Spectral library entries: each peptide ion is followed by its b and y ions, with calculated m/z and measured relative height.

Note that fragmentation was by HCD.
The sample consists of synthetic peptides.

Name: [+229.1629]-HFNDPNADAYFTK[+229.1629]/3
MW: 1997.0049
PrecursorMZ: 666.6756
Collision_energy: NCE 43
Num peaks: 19
257.652 30 b2 2+
314.674 210 b3 2+
367.229 629 b1
372.187 689 b4 2+
376.276 679 y1
420.714 110 b5 2+
477.323 749 y2
477.735 150 b6 2+
513.254 60 b7 2+
514.298 220 b2
570.767 80 b8 2+
624.392 500 y3
628.340 240 b3
743.367 999 b4
787.455 170 y4
840.420 30 b5
858.492 80 y5
973.519 40 y6
1140.527 50 b8

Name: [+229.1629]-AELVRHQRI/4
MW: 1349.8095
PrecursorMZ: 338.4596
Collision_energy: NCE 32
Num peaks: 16
132.102 10 y1
270.168 20 y6 3+
277.164 60 y4 2+
288.203 40 y2
301.207 809 b1
307.863 20 y7 3+
355.214 200 y5 2+
399.755 50 b5 2+
404.749 999 y6 2+
416.262 150 y3
430.250 619 b2
461.291 230 y7 2+
525.812 30 y8 2+
543.334 70 b3
553.320 130 y4
642.402 20 b4

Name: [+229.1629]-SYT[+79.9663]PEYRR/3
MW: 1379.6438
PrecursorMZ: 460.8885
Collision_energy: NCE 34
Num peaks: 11
166.114 10 y2 2+
175.119 210 y1
247.645 629 y3 2+
312.167 10 y4 2+
317.202 80 b1
331.220 10 y2
360.693 999 y5 2+
480.266 130 b2
494.283 50 y3
623.326 20 y4
720.379 10 y5

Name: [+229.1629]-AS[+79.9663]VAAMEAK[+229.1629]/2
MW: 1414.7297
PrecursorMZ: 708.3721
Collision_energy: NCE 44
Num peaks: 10
301.207 849 b1
376.276 999 y1
447.313 779 y2
576.355 270 y3
638.311 110 b4
707.396 210 y4
709.348 40 b5
778.433 180 y5
849.470 210 y6
948.539 60 y7